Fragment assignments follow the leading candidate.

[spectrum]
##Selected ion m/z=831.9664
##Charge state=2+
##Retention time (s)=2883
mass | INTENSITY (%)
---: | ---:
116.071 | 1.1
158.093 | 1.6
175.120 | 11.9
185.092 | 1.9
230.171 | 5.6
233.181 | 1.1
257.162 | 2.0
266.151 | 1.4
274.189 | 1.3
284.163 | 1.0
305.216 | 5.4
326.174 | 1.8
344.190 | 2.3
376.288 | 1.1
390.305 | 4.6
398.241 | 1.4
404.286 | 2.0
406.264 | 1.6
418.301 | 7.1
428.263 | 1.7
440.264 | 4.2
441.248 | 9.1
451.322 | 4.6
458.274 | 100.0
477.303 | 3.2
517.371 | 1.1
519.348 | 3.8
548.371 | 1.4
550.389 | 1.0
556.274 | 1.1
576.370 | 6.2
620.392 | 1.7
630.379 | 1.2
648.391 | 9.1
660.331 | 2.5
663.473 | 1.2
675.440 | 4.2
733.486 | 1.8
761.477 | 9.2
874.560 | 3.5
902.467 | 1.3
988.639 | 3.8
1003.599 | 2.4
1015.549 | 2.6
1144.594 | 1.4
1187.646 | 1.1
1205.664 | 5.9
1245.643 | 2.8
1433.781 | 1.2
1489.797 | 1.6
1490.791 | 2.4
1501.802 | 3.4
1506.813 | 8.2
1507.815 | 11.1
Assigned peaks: 458.274 y4, 175.120 y1, 761.477 b4, 441.248 y4-NH3, 648.391 b3, 418.301 b1, 1205.664 b8, 305.216 tag ion, 390.305 a1, 440.264 y4-H2O, 519.348 b2, 874.560 b5, 1245.643 y11, 1015.549 y9, 660.331 y6, 1003.599 b6, 344.190 y3-NH3, 257.162 y2-NH3, 185.092 internal-PS, 733.486 a4, 620.392 a3, 158.093 y1-NH3, 1144.594 y10, 266.151 internal-PSV-H2O, 902.467 y8, 274.189 y2, 630.379 b3-H2O, 1187.646 b8-H2O, 556.274 y5-NH3, 284.163 internal-PSV
Best match: (tmtpro)-LTELLESDPSVR
Certainty: 99%
Other candidates: none found
Modifications: a TMTpro tag on the N-terminus
Calculated monoisotopic mass: 1661.9161 Da
Mass error: +1.3 ppm
Share of listed intensity explained: 74%
Cleavages seen: 9 of 11
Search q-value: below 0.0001
Source protein: Proton-coupled zinc antiporter SLC30A9, mitochondrial (Slc30a9, Q5IRJ6)
Observed mass: 1661.918 Da
Order not shown by the fragments: S7-D8, P9-S10

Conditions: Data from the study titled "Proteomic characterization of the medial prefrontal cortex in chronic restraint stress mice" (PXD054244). Sample source (organism): Mus musculus. Conditions of this sample: material: medial prefrontal cortex. Digestion of the proteins employed trypsin. MS/MS acquired on Orbitrap Fusion Lumos.